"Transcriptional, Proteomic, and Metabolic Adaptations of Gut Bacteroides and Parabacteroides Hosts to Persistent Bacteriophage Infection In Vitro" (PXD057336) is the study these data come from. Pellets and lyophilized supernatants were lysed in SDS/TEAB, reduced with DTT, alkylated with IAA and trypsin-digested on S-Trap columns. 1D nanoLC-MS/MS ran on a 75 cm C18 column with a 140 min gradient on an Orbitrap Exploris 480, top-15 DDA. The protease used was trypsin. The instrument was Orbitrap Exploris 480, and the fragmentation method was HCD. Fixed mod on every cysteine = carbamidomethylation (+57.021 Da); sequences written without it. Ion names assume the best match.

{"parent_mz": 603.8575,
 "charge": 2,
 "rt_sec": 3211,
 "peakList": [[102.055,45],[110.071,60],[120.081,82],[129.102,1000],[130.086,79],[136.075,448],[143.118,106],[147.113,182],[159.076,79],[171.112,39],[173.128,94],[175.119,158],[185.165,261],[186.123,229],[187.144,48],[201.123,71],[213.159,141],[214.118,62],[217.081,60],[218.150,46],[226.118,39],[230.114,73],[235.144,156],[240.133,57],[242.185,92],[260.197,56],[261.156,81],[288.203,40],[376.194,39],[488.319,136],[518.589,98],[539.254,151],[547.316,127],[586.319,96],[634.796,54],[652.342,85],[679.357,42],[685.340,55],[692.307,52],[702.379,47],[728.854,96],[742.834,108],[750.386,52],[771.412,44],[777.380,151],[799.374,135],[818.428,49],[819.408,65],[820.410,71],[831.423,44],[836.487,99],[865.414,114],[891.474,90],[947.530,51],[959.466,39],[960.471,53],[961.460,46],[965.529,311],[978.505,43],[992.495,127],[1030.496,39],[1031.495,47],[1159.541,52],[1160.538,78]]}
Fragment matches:
147.113 → y_1
261.156 → y_2
836.487 → y_7
965.529 → y_8
547.316 → y_9^2
242.185 → b_2
129.102 → y_1-H2O
130.086 → y_1-NH3
702.379 → b_6-H2O
102.055 → Imm-E
120.081 → Imm-F
Rank 1: LKETTFLLNK - 99%
Chemical formula: C56H95N13O16
Monoisotopic mass: 1205.7020 Da
Error: -1.3 ppm
Matched intensity: 31%
Bond coverage: 5 of 9
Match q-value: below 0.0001
Neutral mass: 1205.700 Da
Residues the ladder does not order: T4-L8
Looks chimeric with: TGALDAQSAAFR (2+, m/z 604.30): b_2 159.076, y_1 175.119, b_3 230.114, y_6 679.357, y_7 750.386, y_8 865.414, y_9 978.505